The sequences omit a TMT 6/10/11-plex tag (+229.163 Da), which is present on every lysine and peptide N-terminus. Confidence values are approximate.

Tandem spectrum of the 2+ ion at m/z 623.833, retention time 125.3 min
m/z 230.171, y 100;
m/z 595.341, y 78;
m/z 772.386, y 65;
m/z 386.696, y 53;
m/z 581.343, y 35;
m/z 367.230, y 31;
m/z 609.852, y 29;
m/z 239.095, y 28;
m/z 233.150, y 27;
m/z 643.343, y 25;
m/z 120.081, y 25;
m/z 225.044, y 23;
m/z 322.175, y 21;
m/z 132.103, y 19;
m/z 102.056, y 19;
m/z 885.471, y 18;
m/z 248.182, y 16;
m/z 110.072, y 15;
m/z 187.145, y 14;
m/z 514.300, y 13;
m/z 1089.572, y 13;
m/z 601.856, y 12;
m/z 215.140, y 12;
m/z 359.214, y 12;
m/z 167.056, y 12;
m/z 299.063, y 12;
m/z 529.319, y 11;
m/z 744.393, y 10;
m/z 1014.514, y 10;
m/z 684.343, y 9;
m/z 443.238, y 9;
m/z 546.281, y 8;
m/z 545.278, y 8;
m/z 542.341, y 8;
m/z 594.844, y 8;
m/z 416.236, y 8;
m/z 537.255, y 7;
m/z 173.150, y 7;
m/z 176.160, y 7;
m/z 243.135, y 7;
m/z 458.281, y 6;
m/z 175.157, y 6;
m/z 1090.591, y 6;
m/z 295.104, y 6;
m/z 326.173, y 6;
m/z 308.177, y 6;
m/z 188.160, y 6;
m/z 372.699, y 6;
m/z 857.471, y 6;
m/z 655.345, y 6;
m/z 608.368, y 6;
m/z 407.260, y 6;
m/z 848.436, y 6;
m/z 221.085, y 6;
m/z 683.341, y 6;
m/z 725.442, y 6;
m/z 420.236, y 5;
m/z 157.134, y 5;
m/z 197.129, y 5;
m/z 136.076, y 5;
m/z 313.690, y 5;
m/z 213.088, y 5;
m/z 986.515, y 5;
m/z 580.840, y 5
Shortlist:
* HFEELETI (0.99)
Theoretical neutral mass: 1245.6444 Da
Bond coverage: 7 of 7
Peptide ends: one end was not made by the enzyme
Residues the ladder does not order: none
Labelled peaks:
m/z 230.171, y 100, ann tag ion;
m/z 595.341, y 78, ann ?;
m/z 772.386, y 65, ann b4;
m/z 386.696, y 53, ann b4²⁺;
m/z 581.343, y 35, ann ?;
m/z 367.230, y 31, ann b1;
m/z 609.852, y 29, ann ?;
m/z 239.095, y 28, ann ?;
m/z 233.150, y 27, ann y2;
m/z 643.343, y 25, ann b3;
m/z 120.081, y 25, ann immonium F;
m/z 225.044, y 23, ann ?;
m/z 322.175, y 21, ann ?;
m/z 132.103, y 19, ann y1;
m/z 102.056, y 19, ann immonium E;
m/z 885.471, y 18, ann b5;
m/z 248.182, y 16, ann ?;
m/z 110.072, y 15, ann immonium H;
m/z 187.145, y 14, ann ?;
m/z 514.300, y 13, ann b2;
m/z 1089.572, y 13, ann ?;
m/z 601.856, y 12, ann ?;
m/z 215.140, y 12, ann y2-H2O;
m/z 359.214, y 12, ann ?;
m/z 167.056, y 12, ann ?;
m/z 299.063, y 12, ann ?;
m/z 529.319, y 11, ann ?;
m/z 744.393, y 10, ann a4;
m/z 1014.514, y 10, ann b6;
m/z 684.343, y 9, ann ?;
m/z 443.238, y 9, ann b5²⁺;
m/z 546.281, y 8, ann ?;
m/z 545.278, y 8, ann ?;
m/z 542.341, y 8, ann ?;
m/z 594.844, y 8, ann ?;
m/z 416.236, y 8, ann ?;
m/z 537.255, y 7, ann ?;
m/z 173.150, y 7, ann ?;
m/z 176.160, y 7, ann ?;
m/z 243.135, y 7, ann ?;
m/z 458.281, y 6, ann ?;
m/z 175.157, y 6, ann ?;
m/z 1090.591, y 6, ann ?;
m/z 295.104, y 6, ann ?;
m/z 326.173, y 6, ann ?;
m/z 308.177, y 6, ann ?;
m/z 188.160, y 6, ann ?;
m/z 372.699, y 6, ann ?;
m/z 857.471, y 6, ann a5;
m/z 655.345, y 6, ann ?;
m/z 608.368, y 6, ann ?;
m/z 407.260, y 6, ann ?;
m/z 848.436, y 6, ann ?;
m/z 221.085, y 6, ann ?;
m/z 683.341, y 6, ann ?;
m/z 725.442, y 6, ann ?;
m/z 420.236, y 5, ann ?;
m/z 157.134, y 5, ann ?;
m/z 197.129, y 5, ann ?;
m/z 136.076, y 5, ann ?;
m/z 313.690, y 5, ann ?;
m/z 213.088, y 5, ann ?;
m/z 986.515, y 5, ann a6;
m/z 580.840, y 5, ann ?

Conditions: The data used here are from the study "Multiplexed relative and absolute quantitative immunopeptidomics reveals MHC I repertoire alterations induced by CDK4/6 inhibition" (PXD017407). Organism: Homo sapiens. Digested with trypsin. Fragmentation was carried out by HCD, with Q Exactive HF as the instrument.